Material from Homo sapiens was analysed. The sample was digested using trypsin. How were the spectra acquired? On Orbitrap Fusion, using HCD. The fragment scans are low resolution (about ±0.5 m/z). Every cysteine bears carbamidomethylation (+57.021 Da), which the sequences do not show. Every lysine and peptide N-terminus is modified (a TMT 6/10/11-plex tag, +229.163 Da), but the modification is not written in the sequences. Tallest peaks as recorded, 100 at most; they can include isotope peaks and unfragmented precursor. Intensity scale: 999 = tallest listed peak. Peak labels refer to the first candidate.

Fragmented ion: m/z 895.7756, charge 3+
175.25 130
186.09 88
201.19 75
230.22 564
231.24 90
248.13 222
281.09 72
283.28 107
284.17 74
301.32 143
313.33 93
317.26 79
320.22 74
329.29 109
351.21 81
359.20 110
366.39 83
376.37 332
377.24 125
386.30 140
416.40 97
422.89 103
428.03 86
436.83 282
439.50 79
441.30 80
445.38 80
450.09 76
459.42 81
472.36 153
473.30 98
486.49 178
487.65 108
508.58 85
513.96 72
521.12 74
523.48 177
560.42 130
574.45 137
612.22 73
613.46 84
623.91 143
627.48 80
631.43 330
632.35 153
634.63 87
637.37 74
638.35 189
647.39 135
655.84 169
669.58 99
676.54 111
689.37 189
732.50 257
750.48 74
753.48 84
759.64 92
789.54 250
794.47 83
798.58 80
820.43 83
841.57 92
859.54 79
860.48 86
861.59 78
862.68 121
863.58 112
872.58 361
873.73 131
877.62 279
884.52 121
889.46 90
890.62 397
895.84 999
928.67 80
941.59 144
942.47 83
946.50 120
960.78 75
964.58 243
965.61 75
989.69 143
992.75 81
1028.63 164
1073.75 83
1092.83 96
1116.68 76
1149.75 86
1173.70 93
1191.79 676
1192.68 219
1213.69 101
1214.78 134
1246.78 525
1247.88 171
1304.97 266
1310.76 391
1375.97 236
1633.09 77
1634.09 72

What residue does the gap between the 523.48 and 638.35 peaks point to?
The spacing comes out at 114.87. That corresponds to aspartate (D), residue mass 115.03.

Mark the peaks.
a1	301.32
b1	329.29
y1	376.37
b2	416.40
a3	445.38
y2	523.48
b4	560.42
b5-H2O	613.46
b5	631.43
b5 M+1	632.35
y3	638.35
b6	732.50
y4	753.48
b7	789.54
b8-H2O	872.58
b8-H2O M+1	873.73
y5	884.52
b8	890.62
y6	941.59
y6 M+1	942.47
b9	989.69
y7	1028.63
b11-H2O	1173.70
b11	1191.79
b11 M+1	1192.68
y9	1213.69
b12	1304.97
y10	1310.76
b13	1375.97

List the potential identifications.
VSGSATGTVSDLAPGQSGMDDM(ox)K (high)

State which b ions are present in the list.
b1, b2, b4, b5, b6, b7, b8, b9, b11, b12 and b13.

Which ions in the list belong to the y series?
y1, y2, y3, y4, y5, y6, y7, y9 and y10.